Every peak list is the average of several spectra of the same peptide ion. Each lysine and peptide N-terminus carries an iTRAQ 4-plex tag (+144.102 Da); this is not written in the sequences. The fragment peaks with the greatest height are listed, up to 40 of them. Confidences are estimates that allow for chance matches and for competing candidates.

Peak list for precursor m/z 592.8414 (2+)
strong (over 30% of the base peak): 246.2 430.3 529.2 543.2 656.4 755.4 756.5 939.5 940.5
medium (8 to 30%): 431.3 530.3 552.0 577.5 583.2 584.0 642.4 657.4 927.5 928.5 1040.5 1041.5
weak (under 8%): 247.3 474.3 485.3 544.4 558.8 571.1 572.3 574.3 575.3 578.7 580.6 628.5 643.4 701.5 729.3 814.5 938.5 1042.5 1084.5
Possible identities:
1. LGDIIPADAR [99%]
Elemental formula: C49[13C]3H89N14[15N]O16 | Backbone bonds with an ion: 5 of 9
Ion assignments: 246.2 = y2 | 430.3 = b3 | 431.3 = b3 13C | 529.2 = y5 | 530.3 = y5 13C | 543.2 = b4 | 544.4 = b4 13C | 584.0 = precursor-H2O^2 | 642.4 = y6 | 643.4 = y6 13C | 656.4 = b5 | 657.4 = b5 13C | 755.4 = y7 | 756.5 = y7 13C | 927.5 = y9 | 928.5 = y9 13C | 939.5 = b8 | 940.5 = b8 13C

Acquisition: Taxonomy: Arabidopsis thaliana. The peptide ions were fragmented by CID. The fragment scans are low resolution (about ±0.5 m/z).